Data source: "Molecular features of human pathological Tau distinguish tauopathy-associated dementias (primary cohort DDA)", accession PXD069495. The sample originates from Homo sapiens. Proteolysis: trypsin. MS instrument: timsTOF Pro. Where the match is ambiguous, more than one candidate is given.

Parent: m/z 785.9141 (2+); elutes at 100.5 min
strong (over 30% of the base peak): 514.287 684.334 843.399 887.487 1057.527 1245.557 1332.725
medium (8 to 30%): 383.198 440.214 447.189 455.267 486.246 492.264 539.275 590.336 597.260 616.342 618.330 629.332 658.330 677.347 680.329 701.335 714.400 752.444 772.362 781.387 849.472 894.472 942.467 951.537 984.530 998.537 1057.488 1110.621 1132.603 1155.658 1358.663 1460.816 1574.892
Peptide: IVIGMDVAASEFYR, probable
Modifications: none | Elemental formula: C71H111N17O21S | Theoretical neutral mass: 1569.7861 Da | Error: +17.5 ppm | Matched intensity: 20% | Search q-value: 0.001 | Protein match: Gamma-enolase (ENO2, P09104) | Position in protein: 240-253 | Taxon: Homo sapiens | Neutral mass: 1569.814 Da | Order not shown by the fragments: I1-I3, G4-M5, A9-R14
Fragment matches:
m/z 597.260: y4-NH3
m/z 629.332: b6
m/z 772.362: y6
m/z 843.399: y7
m/z 942.467: y8
m/z 1057.488: y9
m/z 1245.557: y11